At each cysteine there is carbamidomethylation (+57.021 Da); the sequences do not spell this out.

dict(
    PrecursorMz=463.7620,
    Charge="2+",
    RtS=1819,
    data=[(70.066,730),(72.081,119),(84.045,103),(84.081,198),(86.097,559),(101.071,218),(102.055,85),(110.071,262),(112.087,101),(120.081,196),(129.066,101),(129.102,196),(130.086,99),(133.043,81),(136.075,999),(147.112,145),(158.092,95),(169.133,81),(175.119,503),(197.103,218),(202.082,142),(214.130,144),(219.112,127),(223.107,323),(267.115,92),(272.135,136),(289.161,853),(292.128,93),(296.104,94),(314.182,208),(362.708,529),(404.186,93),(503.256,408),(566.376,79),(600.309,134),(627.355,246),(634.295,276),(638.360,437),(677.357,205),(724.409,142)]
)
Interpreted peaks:
y1 175.119
y2 289.161
y3 404.186
y4 503.256
y5 600.309
b2 214.130
b6 638.360
y1-NH3 158.092
y2-NH3 272.135
b2-NH3 197.103
immonium P 70.066
immonium V 72.081
immonium L/I 86.097
immonium R-NH3 112.087
Candidate: GRIPVN(deam)NR
Confidence: 99%
Other possibilities: none found
PTMs: deamidation on N6
Monoisotopic mass: 925.5094 Da
Precursor mass error: +0.1 ppm
Matched intensity: 46%
Bond coverage: 6 of 7
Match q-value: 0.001
Observed mass: 925.509 Da

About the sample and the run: Biological source: Mus musculus. Sample conditions: genotype: wild type. Proteins were subjected to digestion with trypsin. Fragmentation was carried out by HCD, with Q Exactive Plus as the instrument.